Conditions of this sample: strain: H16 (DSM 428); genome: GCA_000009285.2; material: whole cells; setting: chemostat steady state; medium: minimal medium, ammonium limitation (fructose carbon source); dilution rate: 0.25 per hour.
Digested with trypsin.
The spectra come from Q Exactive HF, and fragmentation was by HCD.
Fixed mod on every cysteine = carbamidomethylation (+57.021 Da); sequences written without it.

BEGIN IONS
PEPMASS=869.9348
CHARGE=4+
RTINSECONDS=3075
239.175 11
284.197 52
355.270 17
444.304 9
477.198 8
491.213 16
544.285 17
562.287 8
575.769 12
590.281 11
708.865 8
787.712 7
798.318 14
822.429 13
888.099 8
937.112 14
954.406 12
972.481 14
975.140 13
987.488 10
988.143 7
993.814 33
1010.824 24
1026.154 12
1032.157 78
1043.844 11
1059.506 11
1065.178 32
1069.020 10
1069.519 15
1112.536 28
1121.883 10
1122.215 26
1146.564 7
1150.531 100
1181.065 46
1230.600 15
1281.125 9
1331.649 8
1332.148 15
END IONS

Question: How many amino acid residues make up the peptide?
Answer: The peptide has 30 residues.

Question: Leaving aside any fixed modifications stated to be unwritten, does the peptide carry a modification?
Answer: Yes, it is modified: deamidation on N5 and oxidation on M8.

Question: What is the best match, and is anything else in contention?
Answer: LGLVN[Deamidated]GLM[Oxidation]TTVHSYTNDQVLTDVYHEDLRR 0.90

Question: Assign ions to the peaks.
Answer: 444.304 = y3; 544.285 = y8²⁺; 708.865 = y11²⁺; 822.429 = y13²⁺; 987.488 = y16²⁺; 1069.020 = y17²⁺; 1112.536 = y18²⁺; 1181.065 = y19²⁺; 787.712 = y19³⁺; 1230.600 = y20²⁺; 1281.125 = y21²⁺; 1331.649 = y22²⁺; 888.099 = y22³⁺; 937.112 = y23³⁺; 993.814 = y25³⁺; 1032.157 = y26³⁺; 1065.178 = y27³⁺; 1121.883 = y29³⁺; 284.197 = b3; 1069.519 = y17²⁺+i; 1122.215 = y29³⁺+i; 1332.148 = y22²⁺+i